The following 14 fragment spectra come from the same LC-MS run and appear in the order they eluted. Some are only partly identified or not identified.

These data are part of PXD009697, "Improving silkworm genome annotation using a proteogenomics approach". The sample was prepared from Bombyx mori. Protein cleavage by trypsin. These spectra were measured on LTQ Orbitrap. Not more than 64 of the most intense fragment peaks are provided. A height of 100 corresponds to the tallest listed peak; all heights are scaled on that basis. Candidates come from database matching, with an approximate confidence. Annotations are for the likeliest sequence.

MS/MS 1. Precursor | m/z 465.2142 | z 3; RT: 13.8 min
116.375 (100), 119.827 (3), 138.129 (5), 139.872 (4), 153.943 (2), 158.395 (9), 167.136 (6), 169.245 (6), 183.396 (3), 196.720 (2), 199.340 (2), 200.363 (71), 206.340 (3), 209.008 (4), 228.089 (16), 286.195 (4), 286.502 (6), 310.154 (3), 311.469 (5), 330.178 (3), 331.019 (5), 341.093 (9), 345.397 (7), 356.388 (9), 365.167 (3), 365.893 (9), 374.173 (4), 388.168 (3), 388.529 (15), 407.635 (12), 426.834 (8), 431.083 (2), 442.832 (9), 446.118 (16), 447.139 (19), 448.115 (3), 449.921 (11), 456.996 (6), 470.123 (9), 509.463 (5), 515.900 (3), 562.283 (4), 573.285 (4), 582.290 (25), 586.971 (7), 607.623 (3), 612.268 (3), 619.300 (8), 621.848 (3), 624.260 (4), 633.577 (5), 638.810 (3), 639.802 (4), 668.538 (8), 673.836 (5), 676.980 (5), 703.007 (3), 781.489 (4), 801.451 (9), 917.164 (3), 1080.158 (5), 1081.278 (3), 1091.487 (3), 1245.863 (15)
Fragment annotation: 310.15 -> y6^2+; 388.17 -> b7^2+; 388.53 -> y11^3+; 562.28 -> y5; 573.29 -> y11-18^2+; 582.29 -> y11^2+; 612.27 -> b6; 619.30 -> y6; 624.26 -> b12^2+; 639.80 -> y12^2+
Interpretation: DDGRPAYGDGKDK
Conf.: more likely than not
Other possibilities: n/a

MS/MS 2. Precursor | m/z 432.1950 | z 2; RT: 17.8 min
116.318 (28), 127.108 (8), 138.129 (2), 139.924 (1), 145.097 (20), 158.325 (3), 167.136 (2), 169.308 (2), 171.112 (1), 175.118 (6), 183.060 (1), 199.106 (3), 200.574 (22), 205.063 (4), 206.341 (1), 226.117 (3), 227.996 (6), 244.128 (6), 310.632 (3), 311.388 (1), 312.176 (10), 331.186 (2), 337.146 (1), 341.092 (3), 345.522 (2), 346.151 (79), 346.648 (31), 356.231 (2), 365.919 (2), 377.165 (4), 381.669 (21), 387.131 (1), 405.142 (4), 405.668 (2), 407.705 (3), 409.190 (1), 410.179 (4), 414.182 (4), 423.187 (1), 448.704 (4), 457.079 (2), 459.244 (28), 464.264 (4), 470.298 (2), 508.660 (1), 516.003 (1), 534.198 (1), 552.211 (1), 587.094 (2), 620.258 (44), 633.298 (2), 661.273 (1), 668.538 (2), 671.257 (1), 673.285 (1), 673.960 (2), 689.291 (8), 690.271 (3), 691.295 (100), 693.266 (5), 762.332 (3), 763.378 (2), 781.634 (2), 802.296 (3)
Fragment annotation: 145.10 -> a2; 175.12 -> y1; 226.12 -> b3-18; 244.13 -> b3; 310.63 -> y4^2+; 312.18 -> y2; 346.15 -> y5^2+; 381.67 -> y6^2+; 387.13 -> b4-18; 405.14 -> b4; 423.19 -> parent-18^2+; 459.24 -> y3; 534.20 -> b5-18; 552.21 -> b5; 620.26 -> y4; 671.26 -> b6-18; 691.30 -> y5; 762.33 -> y6
Interpretation: TAAC[+58.0055]FHR
Conf.: highly likely
Other possibilities: n/a

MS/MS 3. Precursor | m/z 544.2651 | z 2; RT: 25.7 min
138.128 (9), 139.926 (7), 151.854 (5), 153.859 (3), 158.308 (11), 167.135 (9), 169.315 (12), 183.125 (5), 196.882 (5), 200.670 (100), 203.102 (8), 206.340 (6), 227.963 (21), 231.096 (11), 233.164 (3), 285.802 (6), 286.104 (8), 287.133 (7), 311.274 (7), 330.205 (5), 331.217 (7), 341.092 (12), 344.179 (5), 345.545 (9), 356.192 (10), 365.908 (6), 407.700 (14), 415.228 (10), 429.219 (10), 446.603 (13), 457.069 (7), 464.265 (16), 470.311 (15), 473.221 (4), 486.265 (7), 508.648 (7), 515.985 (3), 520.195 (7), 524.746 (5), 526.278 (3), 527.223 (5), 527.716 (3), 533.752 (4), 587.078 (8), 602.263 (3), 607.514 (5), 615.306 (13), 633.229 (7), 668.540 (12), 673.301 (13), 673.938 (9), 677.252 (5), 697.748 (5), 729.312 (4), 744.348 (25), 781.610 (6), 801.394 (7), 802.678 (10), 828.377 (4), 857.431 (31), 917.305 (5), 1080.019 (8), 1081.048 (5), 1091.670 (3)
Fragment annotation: 203.10 -> a2; 231.10 -> b2; 287.13 -> y3; 344.18 -> b3; 415.23 -> y4; 429.22 -> y8^2+; 473.22 -> b4; 486.27 -> y5; 602.26 -> b5; 615.31 -> y6; 673.30 -> b6; 744.35 -> y7; 801.39 -> b7; 857.43 -> y8
Interpretation: TEIEEAKPNG
Conf.: almost certain
Other possibilities: n/a

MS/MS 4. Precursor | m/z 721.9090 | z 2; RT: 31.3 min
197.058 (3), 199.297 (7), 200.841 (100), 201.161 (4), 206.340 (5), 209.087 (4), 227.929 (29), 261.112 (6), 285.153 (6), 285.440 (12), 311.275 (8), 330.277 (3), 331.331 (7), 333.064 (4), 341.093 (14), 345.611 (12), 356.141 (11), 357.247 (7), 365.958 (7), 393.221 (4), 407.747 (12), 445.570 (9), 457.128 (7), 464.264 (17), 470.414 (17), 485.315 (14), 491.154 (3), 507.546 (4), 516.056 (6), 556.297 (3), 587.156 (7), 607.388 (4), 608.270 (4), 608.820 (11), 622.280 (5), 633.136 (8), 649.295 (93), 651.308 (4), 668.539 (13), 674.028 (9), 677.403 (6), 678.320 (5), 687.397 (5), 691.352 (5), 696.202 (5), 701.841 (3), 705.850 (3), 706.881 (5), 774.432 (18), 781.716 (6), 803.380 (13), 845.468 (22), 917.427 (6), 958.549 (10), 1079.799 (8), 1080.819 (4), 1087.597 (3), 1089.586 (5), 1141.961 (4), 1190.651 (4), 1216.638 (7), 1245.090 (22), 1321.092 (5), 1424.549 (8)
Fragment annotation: 357.25 -> y3; 608.82 -> y11^2+; 687.40 -> y6; 774.43 -> y7; 845.47 -> y8; 958.55 -> y9; 1087.60 -> y10; 1216.64 -> y11
Interpretation: LLQ(+0.98)ELASSDKPLK
Conf.: highly likely
Other possibilities: n/a

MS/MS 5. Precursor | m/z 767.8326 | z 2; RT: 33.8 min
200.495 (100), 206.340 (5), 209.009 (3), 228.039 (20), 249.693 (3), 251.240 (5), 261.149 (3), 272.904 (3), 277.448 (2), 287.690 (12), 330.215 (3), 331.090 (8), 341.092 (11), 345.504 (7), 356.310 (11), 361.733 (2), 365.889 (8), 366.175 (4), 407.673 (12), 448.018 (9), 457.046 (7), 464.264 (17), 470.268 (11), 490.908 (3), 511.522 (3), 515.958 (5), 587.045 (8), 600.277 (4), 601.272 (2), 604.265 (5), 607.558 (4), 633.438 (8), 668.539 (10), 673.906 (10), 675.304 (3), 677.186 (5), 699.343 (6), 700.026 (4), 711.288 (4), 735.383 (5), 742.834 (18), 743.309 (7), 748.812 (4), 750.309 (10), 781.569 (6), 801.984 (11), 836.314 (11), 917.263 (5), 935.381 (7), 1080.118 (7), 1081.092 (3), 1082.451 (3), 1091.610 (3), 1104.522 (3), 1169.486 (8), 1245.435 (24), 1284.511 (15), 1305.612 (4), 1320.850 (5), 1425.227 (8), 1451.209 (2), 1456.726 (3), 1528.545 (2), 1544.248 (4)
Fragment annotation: 366.18 -> b3; 600.28 -> b5; 604.27 -> y6; 675.30 -> y7; 699.34 -> b6; 711.29 -> y13^2+; 836.31 -> y8; 935.38 -> y9; 1082.45 -> y10; 1169.49 -> y11; 1284.51 -> y12
Interpretation: LHDSFVC[+58.0055]AGGQ[+0.9840]EGR
Conf.: highly likely
Other possibilities: n/a

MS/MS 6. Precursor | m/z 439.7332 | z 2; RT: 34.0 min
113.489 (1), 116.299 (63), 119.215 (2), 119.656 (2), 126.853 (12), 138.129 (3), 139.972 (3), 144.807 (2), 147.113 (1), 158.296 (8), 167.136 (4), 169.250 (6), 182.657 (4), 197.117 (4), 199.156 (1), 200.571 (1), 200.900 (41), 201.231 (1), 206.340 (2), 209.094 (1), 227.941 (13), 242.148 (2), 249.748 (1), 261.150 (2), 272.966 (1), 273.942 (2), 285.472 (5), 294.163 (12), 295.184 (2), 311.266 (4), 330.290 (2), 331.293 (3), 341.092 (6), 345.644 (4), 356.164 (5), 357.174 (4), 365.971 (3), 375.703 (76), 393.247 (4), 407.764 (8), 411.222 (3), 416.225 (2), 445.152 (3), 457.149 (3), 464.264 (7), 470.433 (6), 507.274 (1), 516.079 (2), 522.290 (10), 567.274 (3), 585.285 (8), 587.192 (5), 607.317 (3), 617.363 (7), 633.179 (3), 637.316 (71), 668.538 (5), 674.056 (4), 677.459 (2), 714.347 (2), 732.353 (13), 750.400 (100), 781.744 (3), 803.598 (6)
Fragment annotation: 147.11 -> y1; 242.15 -> b3; 357.17 -> b4; 375.70 -> y6^2+; 393.25 -> y3; 411.22 -> y7^2+; 522.29 -> y4; 567.27 -> b6-18; 585.29 -> b6; 637.32 -> y5; 714.35 -> b7-18; 732.35 -> b7; 750.40 -> y6
Interpretation: GALDEVFK
Conf.: almost certain
Other possibilities: n/a

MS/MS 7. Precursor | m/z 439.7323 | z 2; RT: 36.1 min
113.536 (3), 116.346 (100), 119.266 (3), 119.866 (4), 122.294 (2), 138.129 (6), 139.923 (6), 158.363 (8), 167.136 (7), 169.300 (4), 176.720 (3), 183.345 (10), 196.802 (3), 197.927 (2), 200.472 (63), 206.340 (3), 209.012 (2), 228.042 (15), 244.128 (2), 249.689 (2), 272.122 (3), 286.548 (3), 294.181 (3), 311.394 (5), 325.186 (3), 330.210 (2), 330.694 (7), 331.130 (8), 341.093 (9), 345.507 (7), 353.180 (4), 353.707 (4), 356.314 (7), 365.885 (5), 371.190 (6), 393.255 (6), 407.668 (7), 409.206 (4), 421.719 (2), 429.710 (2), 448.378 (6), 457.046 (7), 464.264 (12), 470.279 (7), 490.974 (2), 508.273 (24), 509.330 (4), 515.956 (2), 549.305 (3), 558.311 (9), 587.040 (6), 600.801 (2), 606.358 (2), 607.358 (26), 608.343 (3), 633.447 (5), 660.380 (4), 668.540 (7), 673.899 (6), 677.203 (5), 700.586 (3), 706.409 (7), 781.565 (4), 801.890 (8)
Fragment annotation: 244.13 -> a3; 272.12 -> b3; 294.18 -> y2; 353.18 -> b4-18; 353.71 -> y6^2+; 371.19 -> b4; 409.21 -> y3; 508.27 -> y4; 706.41 -> y6
Interpretation: GN(+0.98)VVVN(+0.98)FK
Conf.: about even
Other possibilities: n/a

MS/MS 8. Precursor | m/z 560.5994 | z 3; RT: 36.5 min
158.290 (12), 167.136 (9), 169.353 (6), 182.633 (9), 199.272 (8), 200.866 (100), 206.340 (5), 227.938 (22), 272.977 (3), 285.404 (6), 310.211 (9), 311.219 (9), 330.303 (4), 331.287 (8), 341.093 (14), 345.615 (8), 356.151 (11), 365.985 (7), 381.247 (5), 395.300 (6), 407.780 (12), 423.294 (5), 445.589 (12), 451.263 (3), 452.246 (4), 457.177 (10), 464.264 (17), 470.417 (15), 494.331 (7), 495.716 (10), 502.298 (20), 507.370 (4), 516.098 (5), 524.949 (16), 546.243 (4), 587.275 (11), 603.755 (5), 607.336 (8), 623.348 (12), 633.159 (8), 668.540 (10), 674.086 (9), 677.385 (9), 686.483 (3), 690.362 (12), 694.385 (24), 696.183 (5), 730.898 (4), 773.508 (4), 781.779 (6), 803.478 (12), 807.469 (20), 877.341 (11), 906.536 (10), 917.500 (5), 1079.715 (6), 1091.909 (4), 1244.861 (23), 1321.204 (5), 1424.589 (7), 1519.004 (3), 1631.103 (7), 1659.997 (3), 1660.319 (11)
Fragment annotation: nothing assigned
Interpretation: unknown

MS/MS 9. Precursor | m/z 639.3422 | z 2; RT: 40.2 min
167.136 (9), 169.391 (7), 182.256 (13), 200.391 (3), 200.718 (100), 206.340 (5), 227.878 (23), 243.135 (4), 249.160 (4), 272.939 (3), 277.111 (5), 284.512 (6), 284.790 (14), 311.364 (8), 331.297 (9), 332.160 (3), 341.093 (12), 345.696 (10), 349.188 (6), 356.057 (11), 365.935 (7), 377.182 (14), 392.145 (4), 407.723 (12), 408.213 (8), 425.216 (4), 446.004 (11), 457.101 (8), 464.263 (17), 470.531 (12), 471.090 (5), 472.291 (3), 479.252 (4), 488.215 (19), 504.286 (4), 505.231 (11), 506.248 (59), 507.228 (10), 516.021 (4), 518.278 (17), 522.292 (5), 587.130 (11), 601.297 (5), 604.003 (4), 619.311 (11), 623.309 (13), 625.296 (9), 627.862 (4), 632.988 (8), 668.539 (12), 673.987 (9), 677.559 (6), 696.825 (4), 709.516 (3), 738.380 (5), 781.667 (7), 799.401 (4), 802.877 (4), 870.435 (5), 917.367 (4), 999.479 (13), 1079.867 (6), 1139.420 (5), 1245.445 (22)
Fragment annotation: 243.14 -> b2; 425.22 -> y3; 518.28 -> y9^2+; 522.29 -> b5-18; 625.30 -> y5; 738.38 -> y6
Interpretation: ELPSLIAQ(+0.98)SYR
Conf.: about even
Other possibilities: n/a

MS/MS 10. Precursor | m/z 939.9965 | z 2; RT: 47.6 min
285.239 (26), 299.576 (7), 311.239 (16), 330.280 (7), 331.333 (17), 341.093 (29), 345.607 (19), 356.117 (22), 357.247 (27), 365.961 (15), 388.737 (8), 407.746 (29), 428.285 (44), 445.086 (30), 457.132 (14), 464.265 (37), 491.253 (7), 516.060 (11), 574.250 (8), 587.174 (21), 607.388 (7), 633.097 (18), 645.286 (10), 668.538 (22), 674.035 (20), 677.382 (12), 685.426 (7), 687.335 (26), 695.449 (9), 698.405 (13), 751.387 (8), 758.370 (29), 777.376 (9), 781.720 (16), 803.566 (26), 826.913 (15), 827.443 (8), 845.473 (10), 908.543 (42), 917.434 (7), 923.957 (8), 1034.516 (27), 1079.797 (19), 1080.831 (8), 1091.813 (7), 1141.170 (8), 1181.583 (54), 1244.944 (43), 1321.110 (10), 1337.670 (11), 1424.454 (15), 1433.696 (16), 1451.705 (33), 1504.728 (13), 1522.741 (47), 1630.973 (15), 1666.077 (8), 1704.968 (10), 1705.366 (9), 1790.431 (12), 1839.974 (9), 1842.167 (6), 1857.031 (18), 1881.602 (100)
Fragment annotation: 357.25 -> y3; 428.29 -> y4; 685.43 -> y7; 698.41 -> b7; 777.38 -> y15^2+; 826.91 -> y16^2+; 845.47 -> b8; 1034.52 -> y10; 1181.58 -> y11; 1337.67 -> y13; 1433.70 -> b14-18; 1451.71 -> b14; 1504.73 -> b15-18; 1522.74 -> b15
Interpretation: LIVTDGVFSM(+15.99)DGTVAPIK
Conf.: highly likely
Other possibilities: n/a

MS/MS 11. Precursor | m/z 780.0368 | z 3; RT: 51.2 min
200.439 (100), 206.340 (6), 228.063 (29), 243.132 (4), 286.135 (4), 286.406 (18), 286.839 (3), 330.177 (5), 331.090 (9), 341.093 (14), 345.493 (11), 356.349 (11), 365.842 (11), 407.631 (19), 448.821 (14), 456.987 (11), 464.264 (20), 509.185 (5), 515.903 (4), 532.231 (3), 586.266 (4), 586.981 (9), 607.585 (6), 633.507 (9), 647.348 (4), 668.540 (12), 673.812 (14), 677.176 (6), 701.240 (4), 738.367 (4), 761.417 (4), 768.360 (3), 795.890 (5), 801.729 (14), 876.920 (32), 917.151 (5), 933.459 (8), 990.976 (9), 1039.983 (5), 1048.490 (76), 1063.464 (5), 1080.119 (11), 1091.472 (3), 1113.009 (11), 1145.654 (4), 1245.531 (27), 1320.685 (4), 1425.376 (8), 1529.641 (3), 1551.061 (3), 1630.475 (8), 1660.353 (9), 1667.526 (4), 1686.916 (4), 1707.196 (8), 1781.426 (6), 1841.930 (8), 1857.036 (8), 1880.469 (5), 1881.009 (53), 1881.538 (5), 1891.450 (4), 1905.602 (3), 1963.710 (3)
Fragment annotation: 243.13 -> b2; 286.14 -> internal VAD; 532.23 -> y9^2+; 586.27 -> b5; 738.37 -> y13^2+; 876.92 -> y15^2+; 933.46 -> y16^2+; 990.98 -> y17^2+; 1039.98 -> y18-17^2+; 1048.49 -> y18^2+; 1063.46 -> y9; 1113.01 -> y19^2+
Interpretation: LEDDLYNSILVADYDHSVEK
Conf.: highly likely
Other possibilities: n/a

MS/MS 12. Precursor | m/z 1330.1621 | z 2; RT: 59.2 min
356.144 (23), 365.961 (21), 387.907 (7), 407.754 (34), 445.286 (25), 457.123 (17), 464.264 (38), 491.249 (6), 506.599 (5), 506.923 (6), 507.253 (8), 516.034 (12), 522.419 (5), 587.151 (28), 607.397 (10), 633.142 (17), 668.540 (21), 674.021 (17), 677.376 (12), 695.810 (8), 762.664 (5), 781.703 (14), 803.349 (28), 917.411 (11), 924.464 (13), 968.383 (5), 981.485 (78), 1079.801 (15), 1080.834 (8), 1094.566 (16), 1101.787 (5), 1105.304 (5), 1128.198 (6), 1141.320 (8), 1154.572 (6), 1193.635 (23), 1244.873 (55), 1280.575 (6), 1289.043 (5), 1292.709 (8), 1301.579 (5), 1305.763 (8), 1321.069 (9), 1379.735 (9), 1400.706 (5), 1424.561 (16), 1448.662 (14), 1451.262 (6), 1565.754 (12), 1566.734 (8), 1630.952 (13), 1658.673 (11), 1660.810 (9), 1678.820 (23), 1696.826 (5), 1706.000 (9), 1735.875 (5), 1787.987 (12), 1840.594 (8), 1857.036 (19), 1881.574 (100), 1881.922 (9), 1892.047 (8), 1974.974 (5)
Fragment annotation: 924.46 -> y8; 981.49 -> y9; 1094.57 -> y10; 1193.64 -> y11; 1280.58 -> b11; 1292.71 -> y12; 1379.74 -> y13; 1448.66 -> b13-18; 1565.75 -> b14; 1660.81 -> b15-18; 1678.82 -> b15
Interpretation: TDDVLAEQ(+0.98)LYMSVVIGEYETAIAK
Conf.: about even
Other possibilities: TDDVLAEQLYMSVVIGEYETAIAK isolated at M+1 [less likely]
Deamidation and a 13C precursor both add about 1 Da.

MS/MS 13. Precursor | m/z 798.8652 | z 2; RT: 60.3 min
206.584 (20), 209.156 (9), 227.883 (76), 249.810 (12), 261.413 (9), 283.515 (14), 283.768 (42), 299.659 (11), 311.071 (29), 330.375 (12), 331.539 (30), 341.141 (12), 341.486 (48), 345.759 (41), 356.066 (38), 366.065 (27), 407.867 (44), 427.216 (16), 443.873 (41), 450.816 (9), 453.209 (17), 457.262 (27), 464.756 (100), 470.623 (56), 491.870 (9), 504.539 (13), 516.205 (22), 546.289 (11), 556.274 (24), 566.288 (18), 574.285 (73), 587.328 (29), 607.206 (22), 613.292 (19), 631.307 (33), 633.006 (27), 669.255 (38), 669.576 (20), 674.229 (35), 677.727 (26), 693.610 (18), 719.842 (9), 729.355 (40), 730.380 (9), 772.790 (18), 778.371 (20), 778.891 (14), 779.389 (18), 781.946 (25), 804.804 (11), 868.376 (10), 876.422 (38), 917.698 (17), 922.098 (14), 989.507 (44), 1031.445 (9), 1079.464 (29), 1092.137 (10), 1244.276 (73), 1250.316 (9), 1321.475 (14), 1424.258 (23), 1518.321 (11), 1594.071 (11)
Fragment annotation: 453.21 -> y3; 566.29 -> y4; 729.36 -> y5; 868.38 -> b7; 876.42 -> y6; 989.51 -> y7; 1031.45 -> b8
Interpretation: YDN(+0.98)DVLFYIYN(+0.98)R
Conf.: more likely than not
Other possibilities: n/a

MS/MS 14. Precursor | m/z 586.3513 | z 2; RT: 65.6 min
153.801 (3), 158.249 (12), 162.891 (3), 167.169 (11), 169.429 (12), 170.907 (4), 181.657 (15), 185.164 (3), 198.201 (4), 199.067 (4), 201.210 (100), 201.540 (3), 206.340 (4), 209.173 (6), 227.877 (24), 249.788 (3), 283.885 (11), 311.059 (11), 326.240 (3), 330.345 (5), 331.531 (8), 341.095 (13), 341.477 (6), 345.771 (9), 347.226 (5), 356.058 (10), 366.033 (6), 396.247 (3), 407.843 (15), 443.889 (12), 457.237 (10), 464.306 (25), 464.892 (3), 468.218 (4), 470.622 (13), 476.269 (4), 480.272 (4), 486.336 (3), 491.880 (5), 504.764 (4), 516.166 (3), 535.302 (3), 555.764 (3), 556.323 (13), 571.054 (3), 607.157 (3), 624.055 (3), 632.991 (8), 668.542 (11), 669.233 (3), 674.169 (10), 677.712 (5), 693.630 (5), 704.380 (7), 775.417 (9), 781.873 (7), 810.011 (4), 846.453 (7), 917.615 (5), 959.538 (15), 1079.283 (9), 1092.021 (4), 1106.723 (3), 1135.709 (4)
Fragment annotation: 185.16 -> a2; 326.24 -> b3; 347.23 -> y3; 476.27 -> y4; 480.27 -> y9^2+; 704.38 -> y6; 775.42 -> y7; 846.45 -> y8; 959.54 -> y9
Interpretation: LVLAAEVQ(+0.98)SLK
Conf.: more likely than not
Other possibilities: n/a